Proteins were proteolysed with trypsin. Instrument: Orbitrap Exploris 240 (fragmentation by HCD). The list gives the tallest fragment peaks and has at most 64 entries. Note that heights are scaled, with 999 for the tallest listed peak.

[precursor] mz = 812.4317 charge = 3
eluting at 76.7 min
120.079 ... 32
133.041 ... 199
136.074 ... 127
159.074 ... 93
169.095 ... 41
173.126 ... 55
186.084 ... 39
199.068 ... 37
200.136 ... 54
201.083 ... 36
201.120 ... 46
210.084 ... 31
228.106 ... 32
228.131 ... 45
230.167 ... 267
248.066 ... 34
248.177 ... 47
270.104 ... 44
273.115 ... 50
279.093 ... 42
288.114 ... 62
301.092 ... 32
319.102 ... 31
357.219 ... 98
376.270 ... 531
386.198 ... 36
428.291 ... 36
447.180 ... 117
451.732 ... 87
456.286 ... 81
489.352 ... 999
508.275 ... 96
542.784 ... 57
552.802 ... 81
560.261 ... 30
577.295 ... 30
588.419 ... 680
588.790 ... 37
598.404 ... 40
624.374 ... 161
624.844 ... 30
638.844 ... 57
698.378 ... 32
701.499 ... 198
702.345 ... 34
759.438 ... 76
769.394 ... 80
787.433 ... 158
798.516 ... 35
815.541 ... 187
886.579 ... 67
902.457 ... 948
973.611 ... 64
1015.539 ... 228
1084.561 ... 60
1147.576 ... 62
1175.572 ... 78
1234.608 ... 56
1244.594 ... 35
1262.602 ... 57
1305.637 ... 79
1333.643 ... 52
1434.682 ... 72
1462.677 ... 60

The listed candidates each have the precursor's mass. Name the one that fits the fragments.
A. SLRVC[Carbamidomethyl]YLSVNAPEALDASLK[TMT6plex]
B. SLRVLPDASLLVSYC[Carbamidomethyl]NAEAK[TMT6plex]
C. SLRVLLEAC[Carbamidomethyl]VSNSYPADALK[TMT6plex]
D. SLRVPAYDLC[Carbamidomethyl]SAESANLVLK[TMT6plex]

Final answer: D, SLRVPAYDLC[Carbamidomethyl]SAESANLVLK[TMT6plex].

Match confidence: very high
Identified fragments:
| m/z | ion |
|---|---|
| 133.041 | imm. C(cam) |
| 136.074 | imm. Y |
| 159.074 | internal SA |
| 169.095 | internal PA |
| 173.126 | a2 |
| 186.084 | internal AN |
| 200.136 | internal NL-CO |
| 201.083 | internal AE |
| 201.120 | b2 |
| 228.131 | internal NL |
| 230.167 | tag ion |
| 248.066 | internal C[Carbamidomethyl]S |
| 270.104 | internal SAE-H2O |
| 273.115 | internal SAN |
| 279.093 | internal YD |
| 288.114 | internal SAE |
| 301.092 | internal C[Carbamidomethyl]SA-H2O |
| 319.102 | internal C[Carbamidomethyl]SA |
| 357.219 | b3 |
| 376.270 | y1 |
| 386.198 | internal SANL |
| 428.291 | a4 |
| 447.180 | internal PAYD |
| 451.732 | b8^2 |
| 456.286 | b4 |
| 489.352 | y2 |
| 508.275 | b9^2 |
| 560.261 | internal PAYDL |
| 588.419 | y3 |
| 624.374 | b6 |
| 701.499 | y4 |
| 759.438 | a7 |
| 787.433 | b7 |
| 798.516 | y5-NH3 |
| 815.541 | y5 |
| 886.579 | y6 |
| 902.457 | b8 |
| 973.611 | y7 |
| 1015.539 | b9 |
| 1147.576 | a10 |
| 1175.572 | b10 |
| 1234.608 | a11 |
| 1244.594 | b11-H2O |
| 1262.602 | b11 |
| 1305.637 | a12 |
| 1333.643 | b12 |
| 1434.682 | a13 |
| 1462.677 | b13 |